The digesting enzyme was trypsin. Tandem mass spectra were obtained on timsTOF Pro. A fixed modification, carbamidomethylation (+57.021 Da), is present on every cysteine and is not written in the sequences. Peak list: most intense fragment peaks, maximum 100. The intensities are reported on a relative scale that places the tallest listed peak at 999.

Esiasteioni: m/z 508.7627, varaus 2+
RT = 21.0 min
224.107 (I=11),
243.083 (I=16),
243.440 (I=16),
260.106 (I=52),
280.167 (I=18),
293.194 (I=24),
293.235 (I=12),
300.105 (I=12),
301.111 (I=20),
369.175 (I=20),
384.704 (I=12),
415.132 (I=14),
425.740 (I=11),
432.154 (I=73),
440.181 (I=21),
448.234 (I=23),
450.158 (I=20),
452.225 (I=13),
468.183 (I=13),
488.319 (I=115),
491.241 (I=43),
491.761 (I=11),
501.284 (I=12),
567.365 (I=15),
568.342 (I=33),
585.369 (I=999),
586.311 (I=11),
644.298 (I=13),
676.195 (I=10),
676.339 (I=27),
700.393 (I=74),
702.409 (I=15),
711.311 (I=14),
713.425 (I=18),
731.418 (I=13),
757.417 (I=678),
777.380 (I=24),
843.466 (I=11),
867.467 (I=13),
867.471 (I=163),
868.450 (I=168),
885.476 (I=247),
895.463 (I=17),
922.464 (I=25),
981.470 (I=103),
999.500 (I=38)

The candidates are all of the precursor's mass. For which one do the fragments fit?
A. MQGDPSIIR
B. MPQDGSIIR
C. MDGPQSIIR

Answer A: MQGDPSIIR. Tally of matched b and y ions: 8 for A, 2 for B and 3 for C.

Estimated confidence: very strong
Ion assignments: 243.083 [b2-17] | 260.106 [b2] | 293.194 [y5^2+] | 300.105 [b3-17] | 301.111 [int(QGD)] | 415.132 [b4-17] | 432.154 [b4] | 488.319 [y4] | 567.365 [y5-18] | 568.342 [y5-17] | 585.369 [y5] | 700.393 [y6] | 711.311 [b7-18] | 757.417 [y7] | 867.467 [y8-18] | 868.450 [y8-17] | 885.476 [y8]